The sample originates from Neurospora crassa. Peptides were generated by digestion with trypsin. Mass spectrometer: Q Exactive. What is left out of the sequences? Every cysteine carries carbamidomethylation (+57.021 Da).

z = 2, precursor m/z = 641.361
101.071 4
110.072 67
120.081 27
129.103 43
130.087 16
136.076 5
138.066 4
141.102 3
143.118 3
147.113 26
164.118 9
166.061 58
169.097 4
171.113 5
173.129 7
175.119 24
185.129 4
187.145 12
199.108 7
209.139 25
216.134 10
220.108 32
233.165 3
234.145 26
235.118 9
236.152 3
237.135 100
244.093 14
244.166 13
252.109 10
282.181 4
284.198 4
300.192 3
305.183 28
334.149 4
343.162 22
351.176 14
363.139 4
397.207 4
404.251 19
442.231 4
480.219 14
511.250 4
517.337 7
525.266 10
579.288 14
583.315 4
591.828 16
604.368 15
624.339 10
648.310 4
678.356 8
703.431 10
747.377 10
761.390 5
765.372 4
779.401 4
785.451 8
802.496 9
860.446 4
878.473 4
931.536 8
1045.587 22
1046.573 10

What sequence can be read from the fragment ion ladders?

Taking the precursor at m/z 641.361 with its charge of 2+, we get a neutral mass of 1280.707 Da.

y ladder as read from the C-terminus, with water plus a proton (19.018) as the base:
y1 147.113: +128.095 = K
y2 234.145: +87.032 = S
y3 305.183: +71.038 = A
y4 404.251: +99.068 = V
y5 517.337: +113.086 = L/I
y6 604.368: +87.031 = S
y7 703.431: +99.063 = V
y8 802.496: +99.065 = V
y9 931.536: +129.040 = E
y10 1045.587: +114.051 = N
From the last y ion up to MH+: 236.13 = a gap that fits H + V (order open)

b series, read from the N-terminus, starting from a proton (1.007):
b2 237.135: +236.128 = a gap that fits H + V (order open)
b3 351.176: +114.041 = N
b4 480.219: +129.043 = E
b5 579.288: +99.069 = V
b6 678.356: +99.068 = V
b8 878.473: +200.117 = a gap that fits L/I + S, or T + V (order open)

These steps get as far as {236.128}NEVVSLVASK, leaving the gaps open. L = Leu or Ile.

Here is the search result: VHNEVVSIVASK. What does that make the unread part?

236.128: VH, 236.127 by calculation
The whole peptide comes to 1280.709 Da, against 1280.707 measured.

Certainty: confident
Interpreted peaks:
- b2, 237.135
- imm. H, 110.072
- y1-H2O, 129.103
- y3, 305.183
- y1, 147.113
- y2, 234.145
- a2, 209.139
- y10, 1045.587
- int NEV, 343.162
- y4, 404.251
- y1-NH3, 130.087
- y11++, 591.828
- y6, 604.368
- b4, 480.219
- b3, 351.176
- b5, 579.288
- int NE, 244.093
- b7-H2O, 747.377
- int HN, 252.109
- y7, 703.431
- y2-H2O, 216.134
- y8, 802.496
- y9, 931.536
- b6, 678.356
- y5, 517.337
- int VA, 171.113
- b8, 878.473
- int NEVV, 442.231
- int IVA, 284.198
- y11-NH3++, 583.315
- b3-NH3, 334.149
- int VSI-H2O, 282.181
- int VSI, 300.192
- int VA-CO, 143.118